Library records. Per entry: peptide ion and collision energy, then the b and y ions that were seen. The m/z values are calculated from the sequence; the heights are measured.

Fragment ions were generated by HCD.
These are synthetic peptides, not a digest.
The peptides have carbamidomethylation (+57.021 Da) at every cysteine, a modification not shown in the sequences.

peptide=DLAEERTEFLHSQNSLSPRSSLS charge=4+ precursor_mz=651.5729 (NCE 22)
  peak 106.050 55 = y1
  peak 110.071 2 = H immonium
  peak 219.134 8 = y2
  peak 229.118 51 = b2
  peak 300.155 9 = b3
  peak 323.680 8 = y6++
  peak 367.196 10 = y7++
  peak 557.597 3 = b14+++
  peak 586.608 21 = b15+++
  peak 624.302 14 = b16+++
  peak 630.650 2 = y17+++
  peak 646.352 100 = y6
  peak 653.313 28 = b17+++
  peak 671.325 3 = b11++
  peak 725.698 6 = y19+++
  peak 733.384 58 = y7
  peak 768.712 13 = y20+++
  peak 778.871 5 = b13++
  peak 792.391 95 = y21+++
  peak 795.719 24 = b21+++
  peak 833.414 96 = b22+++
  peak 835.892 14 = b14++
  peak 846.468 10 = y8
  peak 879.408 36 = b15++
  peak 935.950 8 = b16++
  peak 979.466 4 = b17++

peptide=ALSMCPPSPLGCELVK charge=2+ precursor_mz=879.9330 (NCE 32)
  peak 147.113 7 = y1
  peak 185.128 9 = b2
  peak 246.181 3 = y2
  peak 272.160 23 = b3
  peak 359.265 2 = y3
  peak 403.201 5 = b4
  peak 458.252 4 = y8++
  peak 488.308 1 = y4
  peak 550.294 5 = y10++
  peak 563.232 4 = b5
  peak 598.821 53 = y11++
  peak 648.339 2 = y5
  peak 660.284 1 = b6
  peak 678.836 4 = y12++
  peak 705.360 8 = y6
  peak 818.444 2 = y7
  peak 844.369 1 = b8
  peak 915.497 21 = y8
  peak 1002.529 11 = y9
  peak 1099.582 24 = y10
  peak 1196.634 100 = y11
  peak 1356.665 10 = y12
  peak 1487.705 2 = y13
  peak 1574.738 1 = y14

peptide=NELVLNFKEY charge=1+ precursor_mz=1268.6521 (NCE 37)
  peak 244.093 97 = b2
  peak 357.177 100 = b3
  peak 439.219 11 = y3
  peak 456.245 15 = b4
  peak 569.329 1 = b5

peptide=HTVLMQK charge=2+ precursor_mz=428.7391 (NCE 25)
  peak 147.113 87 = y1
  peak 239.114 61 = b2
  peak 275.171 19 = y2
  peak 291.657 3 = b5++
  peak 338.182 15 = b3
  peak 406.212 24 = y3
  peak 451.266 58 = b4
  peak 519.296 18 = y4
  peak 582.307 56 = b5
  peak 618.364 75 = y5
  peak 710.365 35 = b6
  peak 719.412 100 = y6

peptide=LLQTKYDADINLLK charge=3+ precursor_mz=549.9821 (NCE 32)
  peak 147.113 59 = y1
  peak 227.175 80 = b2
  peak 244.166 1 = y4++
  peak 260.197 58 = y2
  peak 300.708 3 = y5++
  peak 355.234 9 = b3
  peak 373.281 24 = y3
  peak 431.737 1 = b7++
  peak 487.324 47 = y4
  peak 524.769 4 = b9++
  peak 584.377 1 = b5
  peak 596.832 43 = y10++
  peak 600.408 67 = y5
  peak 638.333 15 = b11++
  peak 647.356 52 = y11++
  peak 694.875 9 = b12++
  peak 711.385 58 = y12++
  peak 715.435 44 = y6
  peak 747.440 2 = b6
  peak 751.417 3 = b13++
  peak 767.927 73 = y13++
  peak 786.472 50 = y7
  peak 862.467 4 = b7
  peak 901.499 67 = y8
  peak 1048.531 14 = b9
  peak 1064.562 100 = y9
  peak 1192.657 26 = y10
  peak 1275.658 9 = b11
  peak 1293.705 14 = y11

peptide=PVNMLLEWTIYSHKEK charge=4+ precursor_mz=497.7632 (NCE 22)
  peak 147.113 3 = y1
  peak 311.171 7 = b3
  peak 396.206 5 = y6++
  peak 397.877 15 = y9+++
  peak 440.891 5 = y10+++
  peak 442.212 59 = b4
  peak 452.748 7 = y7++
  peak 478.586 16 = y11+++
  peak 503.272 26 = y8++
  peak 555.296 63 = b5
  peak 596.311 99 = y9++
  peak 660.833 100 = y10++
  peak 668.380 27 = b6
  peak 717.375 73 = y11++
  peak 791.405 5 = y6
  peak 797.423 15 = b7

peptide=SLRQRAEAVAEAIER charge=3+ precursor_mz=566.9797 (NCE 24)
  peak 175.119 66 = y1
  peak 201.123 8 = b2
  peak 321.196 16 = b5++
  peak 357.224 8 = b3
  peak 421.236 44 = b7++
  peak 456.754 8 = b8++
  peak 488.283 34 = y4
  peak 494.259 5 = y9++
  peak 506.288 6 = b9++
  peak 541.807 7 = b10++
  peak 606.328 71 = b11++
  peak 617.325 17 = y5
  peak 641.847 26 = b12++
  peak 671.857 10 = y12++
  peak 688.362 30 = y6
  peak 698.389 28 = b13++
  peak 762.910 100 = b14++
  peak 787.431 10 = y7

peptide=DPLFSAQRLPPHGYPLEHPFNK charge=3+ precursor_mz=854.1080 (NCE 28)
  peak 147.113 7 = y1
  peak 213.087 38 = b2
  peak 261.156 33 = y2
  peak 326.171 71 = b3
  peak 408.224 8 = y3
  peak 458.238 30 = b8++
  peak 473.239 26 = b4
  peak 491.261 4 = y8++
  peak 505.277 100 = y4
  peak 514.780 25 = b9++
  peak 560.271 10 = b5
  peak 563.306 22 = b10++
  peak 611.833 9 = b11++
  peak 642.336 20 = y5
  peak 669.833 8 = y11++
  peak 680.362 22 = b12++
  peak 708.873 35 = b13++
  peak 766.886 77 = y13++
  peak 771.378 7 = y6
  peak 790.404 48 = b14++
  peak 823.428 8 = y14++
  peak 901.478 13 = y15++
  peak 915.468 17 = b8
  peak 959.994 24 = b17++
  peak 965.508 11 = y16++
  peak 981.515 67 = y8
  peak 1001.026 28 = y17++
  peak 1028.524 87 = b18++
  peak 1028.552 87 = b9
  peak 1044.542 85 = y18++
  peak 1118.077 70 = y19++
  peak 1144.579 10 = y9
  peak 1150.584 10 = b20++
  peak 1174.619 16 = y20++
  peak 1201.600 28 = y10

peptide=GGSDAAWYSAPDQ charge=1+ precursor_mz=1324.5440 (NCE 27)
  peak 147.076 4 = y1
  peak 262.103 4 = y2
  peak 317.109 2 = b4
  peak 359.156 100 = y3
  peak 388.146 4 = b5
  peak 430.193 35 = y4
  peak 459.183 18 = b6
  peak 517.225 12 = y5
  peak 645.263 32 = b7
  peak 680.289 38 = y6
  peak 808.326 49 = b8
  peak 866.368 26 = y7
  peak 895.358 27 = b9
  peak 937.405 2 = y8
  peak 966.395 88 = b10
  peak 1063.448 2 = b11
  peak 1178.475 4 = b12

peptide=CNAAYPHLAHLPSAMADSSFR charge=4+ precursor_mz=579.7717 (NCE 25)
  peak 175.119 5 = y1
  peak 275.081 16 = b2
  peak 322.187 4 = y2
  peak 341.661 4 = y6++
  peak 346.118 8 = b3
  peak 407.182 13 = y7++
  peak 409.219 16 = y3
  peak 417.155 6 = b4
  peak 478.231 24 = b13+++
  peak 496.251 77 = y4
  peak 501.910 49 = b14+++
  peak 534.743 83 = y10++
  peak 545.590 22 = b15+++
  peak 568.259 55 = b10++
  peak 569.269 21 = b16+++
  peak 607.612 7 = b17+++
  peak 611.278 100 = y5
  peak 624.801 50 = b11++
  peak 657.656 6 = y18+++
  peak 681.335 28 = y19+++
  peak 682.315 98 = y6
  peak 716.843 18 = b13++
  peak 719.350 8 = y20+++
  peak 751.875 8 = y14++
  peak 752.362 82 = b14++
  peak 813.356 36 = y7
  peak 817.882 21 = b15++
  peak 868.930 7 = y16++
  peak 884.393 17 = y8

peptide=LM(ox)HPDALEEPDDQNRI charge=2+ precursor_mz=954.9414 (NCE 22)
  peak 261.127 3 = b2
  peak 398.186 37 = b3
  peak 402.246 1 = y3
  peak 530.305 13 = y4
  peak 610.265 7 = b5
  peak 645.331 11 = y5
  peak 681.302 4 = b6
  peak 756.352 9 = y13++
  peak 794.387 7 = b7
  peak 824.882 69 = y14++
  peak 857.411 22 = y7
  peak 889.394 6 = b15++
  peak 898.399 9 = y15++
  peak 923.429 100 = b8
  peak 986.454 11 = y8
  peak 1052.472 15 = b9
  peak 1115.496 8 = y9
  peak 1228.580 4 = y10
  peak 1264.551 4 = b11
  peak 1299.618 7 = y11
  peak 1379.578 5 = b12
  peak 1414.645 3 = y12
  peak 1511.697 22 = y13
  peak 1648.756 2 = y14